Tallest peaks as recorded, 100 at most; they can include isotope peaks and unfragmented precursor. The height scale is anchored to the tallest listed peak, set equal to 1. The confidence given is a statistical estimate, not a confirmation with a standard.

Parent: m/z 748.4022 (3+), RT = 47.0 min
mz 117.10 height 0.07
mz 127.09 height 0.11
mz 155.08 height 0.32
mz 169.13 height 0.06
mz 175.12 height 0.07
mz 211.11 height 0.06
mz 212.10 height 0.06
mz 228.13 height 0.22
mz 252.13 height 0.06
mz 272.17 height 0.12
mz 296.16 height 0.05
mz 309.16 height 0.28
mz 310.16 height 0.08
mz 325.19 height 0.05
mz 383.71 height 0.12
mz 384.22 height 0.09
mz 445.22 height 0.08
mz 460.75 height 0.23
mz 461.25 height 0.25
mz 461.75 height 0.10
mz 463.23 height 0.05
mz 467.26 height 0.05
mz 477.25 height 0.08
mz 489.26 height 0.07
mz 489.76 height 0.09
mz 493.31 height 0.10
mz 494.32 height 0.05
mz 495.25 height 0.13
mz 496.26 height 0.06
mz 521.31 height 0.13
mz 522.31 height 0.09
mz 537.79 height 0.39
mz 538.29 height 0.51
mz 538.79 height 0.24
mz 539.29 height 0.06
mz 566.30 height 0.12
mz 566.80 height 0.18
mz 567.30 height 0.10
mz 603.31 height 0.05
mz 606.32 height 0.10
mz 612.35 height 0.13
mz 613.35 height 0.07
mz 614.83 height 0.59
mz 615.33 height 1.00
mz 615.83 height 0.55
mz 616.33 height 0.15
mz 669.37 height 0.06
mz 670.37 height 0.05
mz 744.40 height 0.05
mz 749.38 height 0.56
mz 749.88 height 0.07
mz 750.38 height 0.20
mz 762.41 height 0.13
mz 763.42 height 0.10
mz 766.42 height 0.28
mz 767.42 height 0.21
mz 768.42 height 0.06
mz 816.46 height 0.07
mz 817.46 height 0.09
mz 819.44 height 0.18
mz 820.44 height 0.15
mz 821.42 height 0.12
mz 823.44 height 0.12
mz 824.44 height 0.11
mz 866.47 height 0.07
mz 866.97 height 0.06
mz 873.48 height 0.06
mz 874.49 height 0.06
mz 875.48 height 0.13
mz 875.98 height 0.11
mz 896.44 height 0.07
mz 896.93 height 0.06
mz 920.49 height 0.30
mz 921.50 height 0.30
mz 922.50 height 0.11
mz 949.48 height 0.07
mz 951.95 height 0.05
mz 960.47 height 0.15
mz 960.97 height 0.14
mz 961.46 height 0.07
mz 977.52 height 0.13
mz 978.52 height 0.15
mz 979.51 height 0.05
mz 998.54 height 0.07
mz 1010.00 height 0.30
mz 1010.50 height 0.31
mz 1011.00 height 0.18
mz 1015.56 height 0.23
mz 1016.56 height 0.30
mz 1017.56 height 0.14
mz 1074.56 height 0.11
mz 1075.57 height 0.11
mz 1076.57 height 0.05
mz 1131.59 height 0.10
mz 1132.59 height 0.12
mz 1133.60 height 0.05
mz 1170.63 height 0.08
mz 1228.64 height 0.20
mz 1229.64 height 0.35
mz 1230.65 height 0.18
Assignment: AAGPPTPGLGPVPGPGPGPGPGSVPR
Estimated confidence: high, 99%
Mods: none; Error: -0.5 ppm; Bonds covered: 14 of 25; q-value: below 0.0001; From protein: Protein bassoon (Bsn, O88737); Location: 50-75; Measured neutral mass: 2242.185 Da; Order not fixed by the main ion series: A1-T6, P7-L9, P11-V12, P21-V24
Identified fragments: y1 175.12, y2 272.17, y6 612.35, y7 669.37, y8 766.42, y8++ 383.71, y9 823.44, y10 920.49, y10++ 460.75, y11 977.52, y11++ 489.26, y12 1074.56, y12++ 537.79, y13 1131.59, y13++ 566.30, y14 1228.64, y14++ 614.83, b6 495.25, b9 762.41, b10 819.44, b12 1015.56, y20-NH3++ 866.47, b6-H2O 477.25, b9-H2O 744.40, a6 467.26, internal GPG 212.10, internal GLG 228.13, internal GPP 252.13, internal PPT 296.16, internal PGPG 309.16, internal PGLG 325.19, internal PGPGPG 463.23, internal PGLGPV 521.31, internal PGPG isotope 310.16, y8++ isotope 384.22, y10++ isotope 461.25, y10++ 2nd isotope 461.75, b6 isotope 496.26, internal PGLGPV isotope 522.31, y12++ isotope 538.29, y12++ 2nd isotope 538.79, y12++ 3rd isotope 539.29, y6 isotope 613.35, y7 isotope 670.37, b9 isotope 763.42, y8 isotope 767.42, y8 2nd isotope 768.42, b10 isotope 820.44, y9 isotope 824.44, y20-NH3++ isotope 866.97, y10 isotope 921.50, y10 2nd isotope 922.50, y11 isotope 978.52, y11 2nd isotope 979.51, y12 isotope 1075.57, y12 2nd isotope 1076.57, y13 isotope 1132.59, y13 2nd isotope 1133.60

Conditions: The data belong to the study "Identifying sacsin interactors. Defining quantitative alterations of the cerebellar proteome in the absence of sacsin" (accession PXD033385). Species in the dataset: Homo sapiens and Mus musculus. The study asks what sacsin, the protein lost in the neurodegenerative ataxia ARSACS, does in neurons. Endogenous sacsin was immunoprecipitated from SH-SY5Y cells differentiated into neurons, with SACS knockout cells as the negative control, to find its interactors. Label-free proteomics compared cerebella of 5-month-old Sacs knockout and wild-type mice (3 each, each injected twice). Mouse cerebellum lysed in 8 M urea, in-solution trypsin digestion, label-free nLC-ESI-MS/MS on Orbitrap Exploris 480; sacsin immunoprecipitation eluates from differentiated SH-SY5Y cells analysed on Q Exactive HF. Sample details: strain: C57BL/6; material: cerebellum; genotype: Sacs knockout; extract: whole tissue lysate (8 M urea); method: Orbitrap Exploris 480. Digestion protease: trypsin. How were the ions fragmented? By HCD.